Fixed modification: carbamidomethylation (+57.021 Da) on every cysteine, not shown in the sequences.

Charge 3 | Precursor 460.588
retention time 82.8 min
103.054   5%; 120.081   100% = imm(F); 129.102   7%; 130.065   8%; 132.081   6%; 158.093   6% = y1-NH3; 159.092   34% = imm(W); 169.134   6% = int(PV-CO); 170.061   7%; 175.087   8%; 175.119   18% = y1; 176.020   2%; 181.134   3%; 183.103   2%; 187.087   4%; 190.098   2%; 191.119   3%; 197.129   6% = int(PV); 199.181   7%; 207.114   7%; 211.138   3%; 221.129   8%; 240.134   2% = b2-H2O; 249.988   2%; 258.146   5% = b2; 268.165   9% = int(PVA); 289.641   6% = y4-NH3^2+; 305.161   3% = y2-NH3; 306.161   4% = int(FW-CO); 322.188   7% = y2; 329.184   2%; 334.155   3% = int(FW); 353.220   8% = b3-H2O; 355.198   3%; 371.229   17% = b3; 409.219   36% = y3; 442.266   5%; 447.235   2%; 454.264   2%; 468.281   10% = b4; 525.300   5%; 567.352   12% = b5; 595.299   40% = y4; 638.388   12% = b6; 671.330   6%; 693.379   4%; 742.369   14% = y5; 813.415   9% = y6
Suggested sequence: KEIPVAFWSFR
Probability correct: 0.99
Modifications: none | Calculated monoisotopic mass: 1378.7398 Da | Cleavages seen: 9 of 10 | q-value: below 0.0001 | Precursor neutral mass: 1378.742 Da

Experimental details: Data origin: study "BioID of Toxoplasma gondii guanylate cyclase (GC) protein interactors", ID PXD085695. The sample comes from Toxoplasma gondii RH. The sample: strain: RH; material: tachyzoites (purified from human foreskin fibroblasts); treatment: biotin 160 µM; time: 18 h; medium: D10 medium on human foreskin fibroblasts; extract: streptavidin pull-down of biotinylated proteins, on-bead trypsin digest. Protease: trypsin. MS/MS acquired on Q Exactive.